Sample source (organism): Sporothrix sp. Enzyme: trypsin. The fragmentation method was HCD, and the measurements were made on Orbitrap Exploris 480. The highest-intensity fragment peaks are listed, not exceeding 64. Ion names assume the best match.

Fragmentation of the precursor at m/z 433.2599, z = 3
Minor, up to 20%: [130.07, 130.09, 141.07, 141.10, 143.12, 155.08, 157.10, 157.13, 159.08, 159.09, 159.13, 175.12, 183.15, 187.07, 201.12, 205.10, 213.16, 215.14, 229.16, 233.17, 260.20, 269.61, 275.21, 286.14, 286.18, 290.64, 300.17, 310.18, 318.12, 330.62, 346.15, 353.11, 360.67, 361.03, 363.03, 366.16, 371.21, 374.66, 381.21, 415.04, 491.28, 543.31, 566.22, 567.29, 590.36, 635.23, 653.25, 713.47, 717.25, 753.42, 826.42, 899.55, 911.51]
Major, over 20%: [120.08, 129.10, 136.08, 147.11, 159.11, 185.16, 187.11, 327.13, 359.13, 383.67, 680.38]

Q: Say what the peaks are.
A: 129.10 [y1-H2O], 130.09 [y1-NH3], 147.11 [y1], 159.09 [imm. W], 185.16 [a2], 213.16 [b2], 260.20 [y2], 381.21 [b4-H2O], 543.31 [y9++], 567.29 [b5-H2O], 713.47 [y6], 899.55 [y7]

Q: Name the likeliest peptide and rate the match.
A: LVGEWSRPILK
Posterior probability: 99%